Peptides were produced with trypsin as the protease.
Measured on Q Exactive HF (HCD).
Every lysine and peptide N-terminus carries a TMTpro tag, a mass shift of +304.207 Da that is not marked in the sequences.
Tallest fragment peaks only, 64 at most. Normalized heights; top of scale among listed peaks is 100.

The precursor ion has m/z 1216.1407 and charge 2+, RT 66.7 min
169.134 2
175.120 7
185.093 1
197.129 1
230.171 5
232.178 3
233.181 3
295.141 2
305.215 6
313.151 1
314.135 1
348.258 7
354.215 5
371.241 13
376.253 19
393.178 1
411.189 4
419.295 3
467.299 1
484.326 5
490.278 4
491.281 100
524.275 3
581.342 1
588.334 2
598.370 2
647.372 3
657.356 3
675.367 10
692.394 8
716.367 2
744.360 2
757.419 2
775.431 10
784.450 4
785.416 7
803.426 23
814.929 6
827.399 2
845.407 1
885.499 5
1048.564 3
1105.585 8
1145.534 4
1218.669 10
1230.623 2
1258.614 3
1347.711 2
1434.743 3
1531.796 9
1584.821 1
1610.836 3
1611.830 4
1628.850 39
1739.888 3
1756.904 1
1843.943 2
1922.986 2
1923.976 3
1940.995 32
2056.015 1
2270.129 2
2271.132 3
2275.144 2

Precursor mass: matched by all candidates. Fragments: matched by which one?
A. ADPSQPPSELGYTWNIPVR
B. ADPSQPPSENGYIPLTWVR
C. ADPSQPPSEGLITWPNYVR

Result: A, ADPSQPPSELGYTWNIPVR.

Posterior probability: 0.99
Labelled peaks:
491.281  b(2)
1628.850  y(14)
1940.995  y(17)
803.426  b(5)
376.253  b(1)
371.241  y(3)
1218.669  y(10)
775.431  a(5)
675.367  b(4)
1531.796  y(13)
1105.585  y(9)
348.258  a(1)
785.416  b(5)-H2O
175.120  y(1)
814.929  y(14)^2
305.215  cleaved tag
354.215  y(3)-NH3
484.326  y(4)
885.499  y(7)
411.189  internal PPSE
784.450  y(6)
1611.830  y(14)-NH3
1434.743  y(12)
524.275  internal PPSEL
1923.976  y(17)-NH3
647.372  a(4)
657.356  b(4)-H2O
1739.888  y(15)-NH3
1048.564  y(8)
1610.836  y(14)-H2O
1922.986  y(17)-H2O
588.334  b(3)
1347.711  y(11)
598.370  y(5)
169.134  internal PV-CO
295.141  internal PSQ-H2O
1843.943  y(16)
185.093  internal PS
581.342  y(5)-NH3
197.129  internal PV
1756.904  y(15)
314.135  internal PSE
467.299  y(4)-NH3
313.151  internal PSQ
2056.015  y(18)